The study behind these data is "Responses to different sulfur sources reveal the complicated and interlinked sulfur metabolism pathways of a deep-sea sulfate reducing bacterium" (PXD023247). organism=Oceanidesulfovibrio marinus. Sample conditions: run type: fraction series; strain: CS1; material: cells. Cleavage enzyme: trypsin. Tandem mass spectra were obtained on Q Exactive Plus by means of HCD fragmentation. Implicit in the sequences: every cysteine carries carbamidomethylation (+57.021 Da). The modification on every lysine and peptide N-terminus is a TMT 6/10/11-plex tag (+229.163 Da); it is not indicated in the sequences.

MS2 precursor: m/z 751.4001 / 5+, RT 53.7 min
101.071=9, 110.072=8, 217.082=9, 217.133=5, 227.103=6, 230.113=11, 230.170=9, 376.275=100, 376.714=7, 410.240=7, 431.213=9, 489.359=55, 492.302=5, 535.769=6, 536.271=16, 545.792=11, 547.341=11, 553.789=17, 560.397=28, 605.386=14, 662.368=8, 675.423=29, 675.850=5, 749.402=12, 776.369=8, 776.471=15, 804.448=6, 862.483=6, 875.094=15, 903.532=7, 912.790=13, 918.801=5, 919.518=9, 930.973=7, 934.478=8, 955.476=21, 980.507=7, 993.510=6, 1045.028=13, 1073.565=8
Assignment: YVLM[Oxidation]PEIFEHLENVEPGHGGEIQLTDALK, 0.90
Molecular formula: C164[13C]8H268N38[15N]2O51S | Monoisotopic mass: 3751.9537 Da | Precursor mass error: +2.8 ppm | Backbone bonds with an ion: 13 of 28 | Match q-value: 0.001 | Protein's organism: Oceanidesulfovibrio marinus | Neutral mass: 3751.964 Da
Marked peaks: 101.071 immonium Q; 110.072 immonium H; 217.082 int TD; 227.103 int PE; 230.170 intact tag; 376.275 y1; 489.359 y2; 492.302 b2; 560.397 y3; 605.386 b3; 675.423 y4; 776.471 y5; 875.094 b21^3; 912.790 b22^3; 930.973 b13^2; 955.476 b23^3; 980.507 b14^2; 1045.028 b15^2
Apparently also in the isolation window: MITAGTVPFPM[Oxidation]LSDGGGK (3+), giving 547.341 y4; 662.368 y5; 749.402 y6; 804.448 b6; 862.483 y7